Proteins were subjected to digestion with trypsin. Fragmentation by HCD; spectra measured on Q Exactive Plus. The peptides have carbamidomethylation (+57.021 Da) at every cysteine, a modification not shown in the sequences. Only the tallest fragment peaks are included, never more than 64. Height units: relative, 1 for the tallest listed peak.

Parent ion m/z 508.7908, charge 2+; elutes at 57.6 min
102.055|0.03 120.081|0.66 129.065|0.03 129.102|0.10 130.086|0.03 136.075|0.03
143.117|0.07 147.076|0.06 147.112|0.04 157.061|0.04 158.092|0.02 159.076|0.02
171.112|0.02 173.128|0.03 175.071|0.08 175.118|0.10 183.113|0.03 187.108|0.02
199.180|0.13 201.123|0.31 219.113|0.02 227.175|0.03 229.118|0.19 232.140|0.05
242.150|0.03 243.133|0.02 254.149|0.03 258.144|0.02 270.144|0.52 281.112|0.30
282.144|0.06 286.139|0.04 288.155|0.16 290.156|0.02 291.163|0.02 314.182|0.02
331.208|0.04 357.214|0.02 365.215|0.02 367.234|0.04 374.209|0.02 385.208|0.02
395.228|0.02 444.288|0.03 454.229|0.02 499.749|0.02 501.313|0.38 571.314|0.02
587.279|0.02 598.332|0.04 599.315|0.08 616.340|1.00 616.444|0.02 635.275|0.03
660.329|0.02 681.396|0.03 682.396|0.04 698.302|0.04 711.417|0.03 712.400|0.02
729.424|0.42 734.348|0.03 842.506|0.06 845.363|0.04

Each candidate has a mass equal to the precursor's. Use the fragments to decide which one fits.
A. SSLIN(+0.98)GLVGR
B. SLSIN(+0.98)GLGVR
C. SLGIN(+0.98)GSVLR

Candidate A. Matches among the b and y ions: 11 for A, 9 for B and 3 for C.

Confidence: 99%
Annotation: y1 +R = 175.12, y2 +G = 232.14, y3 +V = 331.21, y4 +L = 444.29, y5 +G = 501.31, y6 +N(+0.98) = 616.34, y7 +I = 729.42, y7^2 = 365.22, y8 +L = 842.51, b2 +SS = 175.07, b3 +L = 288.16, y1-NH3 = 158.09, y3-NH3 = 314.18, y6-NH3 = 599.32, y7-NH3 = 712.40, b2-H2O = 157.06, b3-H2O = 270.14, a2 = 147.08, int. GL-CO = 143.12, int. GL = 171.11, int. SL-CO = 173.13, int. SL-H2O = 183.11, int. LI-CO = 199.18, int. SL = 201.12, int. LI = 227.18, int. IN(+0.98) = 229.12, int. IN(+0.98)G = 286.14, int. N(+0.98)GLV = 385.21